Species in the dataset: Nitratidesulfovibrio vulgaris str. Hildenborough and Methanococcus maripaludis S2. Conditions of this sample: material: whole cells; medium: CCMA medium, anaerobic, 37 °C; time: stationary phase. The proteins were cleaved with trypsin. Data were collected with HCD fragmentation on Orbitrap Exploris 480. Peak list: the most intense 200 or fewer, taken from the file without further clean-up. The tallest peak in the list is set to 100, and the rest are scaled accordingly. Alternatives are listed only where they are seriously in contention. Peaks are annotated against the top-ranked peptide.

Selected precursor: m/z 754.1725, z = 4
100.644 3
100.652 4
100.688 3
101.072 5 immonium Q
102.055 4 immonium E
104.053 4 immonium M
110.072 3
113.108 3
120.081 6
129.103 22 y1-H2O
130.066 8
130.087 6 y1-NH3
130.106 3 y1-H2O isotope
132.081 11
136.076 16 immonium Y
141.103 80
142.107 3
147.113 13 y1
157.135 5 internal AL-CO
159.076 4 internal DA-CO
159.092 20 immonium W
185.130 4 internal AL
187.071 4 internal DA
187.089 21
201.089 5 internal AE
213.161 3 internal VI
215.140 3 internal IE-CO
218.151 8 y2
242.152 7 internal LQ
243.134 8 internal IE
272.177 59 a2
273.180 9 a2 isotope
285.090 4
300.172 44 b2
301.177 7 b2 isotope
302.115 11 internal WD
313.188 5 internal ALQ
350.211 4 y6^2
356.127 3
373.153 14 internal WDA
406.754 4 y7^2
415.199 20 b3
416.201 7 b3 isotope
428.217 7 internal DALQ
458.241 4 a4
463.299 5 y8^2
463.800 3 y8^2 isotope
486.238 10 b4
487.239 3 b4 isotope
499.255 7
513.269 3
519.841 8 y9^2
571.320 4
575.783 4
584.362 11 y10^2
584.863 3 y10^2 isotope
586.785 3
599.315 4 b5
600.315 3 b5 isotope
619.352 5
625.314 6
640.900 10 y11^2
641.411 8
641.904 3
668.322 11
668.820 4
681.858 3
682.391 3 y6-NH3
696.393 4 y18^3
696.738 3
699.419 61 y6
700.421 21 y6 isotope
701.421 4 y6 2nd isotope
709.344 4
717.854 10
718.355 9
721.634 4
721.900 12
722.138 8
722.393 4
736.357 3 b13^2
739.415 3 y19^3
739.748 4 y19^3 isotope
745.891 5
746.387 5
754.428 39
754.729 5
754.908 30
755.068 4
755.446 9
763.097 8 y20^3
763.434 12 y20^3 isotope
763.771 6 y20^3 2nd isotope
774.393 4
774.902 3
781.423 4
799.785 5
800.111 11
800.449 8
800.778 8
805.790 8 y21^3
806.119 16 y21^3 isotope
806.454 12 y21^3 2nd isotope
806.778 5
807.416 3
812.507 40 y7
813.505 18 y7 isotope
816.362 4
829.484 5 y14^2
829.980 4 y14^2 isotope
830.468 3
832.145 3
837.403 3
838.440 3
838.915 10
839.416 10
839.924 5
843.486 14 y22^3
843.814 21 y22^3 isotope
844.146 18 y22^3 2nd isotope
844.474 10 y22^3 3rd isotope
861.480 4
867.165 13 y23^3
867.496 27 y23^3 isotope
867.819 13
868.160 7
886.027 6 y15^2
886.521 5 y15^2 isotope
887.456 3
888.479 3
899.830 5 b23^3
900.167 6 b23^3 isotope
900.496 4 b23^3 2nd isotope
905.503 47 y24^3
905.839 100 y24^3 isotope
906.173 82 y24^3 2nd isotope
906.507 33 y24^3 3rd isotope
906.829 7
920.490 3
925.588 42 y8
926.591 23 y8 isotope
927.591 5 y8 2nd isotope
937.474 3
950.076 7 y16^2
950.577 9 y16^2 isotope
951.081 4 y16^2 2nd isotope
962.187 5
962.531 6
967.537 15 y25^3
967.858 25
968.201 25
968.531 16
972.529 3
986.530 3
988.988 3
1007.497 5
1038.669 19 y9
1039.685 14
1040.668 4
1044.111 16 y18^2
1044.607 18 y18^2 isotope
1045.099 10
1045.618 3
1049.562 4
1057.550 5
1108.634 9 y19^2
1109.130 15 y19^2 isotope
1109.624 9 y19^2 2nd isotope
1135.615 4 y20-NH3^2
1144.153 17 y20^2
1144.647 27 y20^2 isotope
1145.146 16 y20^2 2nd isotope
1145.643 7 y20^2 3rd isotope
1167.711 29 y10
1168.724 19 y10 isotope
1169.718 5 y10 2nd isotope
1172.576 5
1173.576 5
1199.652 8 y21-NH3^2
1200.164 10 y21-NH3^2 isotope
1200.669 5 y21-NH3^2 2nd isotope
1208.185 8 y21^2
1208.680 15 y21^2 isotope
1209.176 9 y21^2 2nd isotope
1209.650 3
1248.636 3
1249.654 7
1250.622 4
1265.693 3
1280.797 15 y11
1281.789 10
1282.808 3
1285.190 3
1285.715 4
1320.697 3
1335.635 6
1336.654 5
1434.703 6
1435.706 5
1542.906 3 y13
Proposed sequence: LWDALQAEGMKLDYVIEILLPREVAK [near certain, 99%]
Elemental formula: C139H225N33O39S; Calculated mass: 3012.6358 Da; Cleavages seen: 21 of 25; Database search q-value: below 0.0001; Protein: Adenylate kinase (adk, Q72AR0); Location: 95-120; Species: Nitratidesulfovibrio vulgaris; Neutral mass: 3012.661 Da; Order taken from the database: G9-M10, Y14-V15, P21-E23